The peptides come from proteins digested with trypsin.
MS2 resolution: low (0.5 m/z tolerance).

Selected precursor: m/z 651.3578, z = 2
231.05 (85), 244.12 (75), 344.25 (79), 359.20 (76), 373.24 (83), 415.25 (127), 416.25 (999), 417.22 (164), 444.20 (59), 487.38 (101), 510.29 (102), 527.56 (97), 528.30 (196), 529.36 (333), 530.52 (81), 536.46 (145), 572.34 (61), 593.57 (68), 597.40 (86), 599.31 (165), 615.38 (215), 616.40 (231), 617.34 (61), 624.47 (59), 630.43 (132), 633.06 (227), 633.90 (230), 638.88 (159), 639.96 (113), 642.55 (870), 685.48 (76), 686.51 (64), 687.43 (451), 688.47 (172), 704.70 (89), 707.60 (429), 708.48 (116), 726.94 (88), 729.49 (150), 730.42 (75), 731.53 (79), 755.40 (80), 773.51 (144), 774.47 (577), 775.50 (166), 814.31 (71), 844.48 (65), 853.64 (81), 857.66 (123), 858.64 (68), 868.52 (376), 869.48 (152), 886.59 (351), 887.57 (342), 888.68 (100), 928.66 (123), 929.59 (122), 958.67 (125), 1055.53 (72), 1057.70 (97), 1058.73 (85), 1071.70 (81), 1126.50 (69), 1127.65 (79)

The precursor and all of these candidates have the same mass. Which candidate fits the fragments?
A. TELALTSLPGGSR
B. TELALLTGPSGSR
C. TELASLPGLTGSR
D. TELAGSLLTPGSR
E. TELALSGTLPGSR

E: TELALSGTLPGSR.

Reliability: 0.99
Ions assigned:
- b(2), 231.05
- y(2)-H2O, 244.12
- b(3), 344.25
- b(4), 415.25
- y(4), 416.25
- y(4)+i, 417.22
- b(5)-H2O, 510.29
- b(5), 528.30
- y(5), 529.36
- y(5)+i, 530.52
- y(11)(2+), 536.46
- b(6)-H2O, 597.40
- b(6), 615.38
- y(6), 630.43
- parent-H2O(2+), 642.55
- y(7), 687.43
- y(7)+i, 688.47
- b(8)-H2O, 755.40
- b(8), 773.51
- y(8), 774.47
- y(8)+i, 775.50
- b(9)-H2O, 868.52
- b(9), 886.59
- y(9), 887.57
- y(9)+i, 888.68
- y(10), 958.67
- y(11), 1071.70
- b(12), 1127.65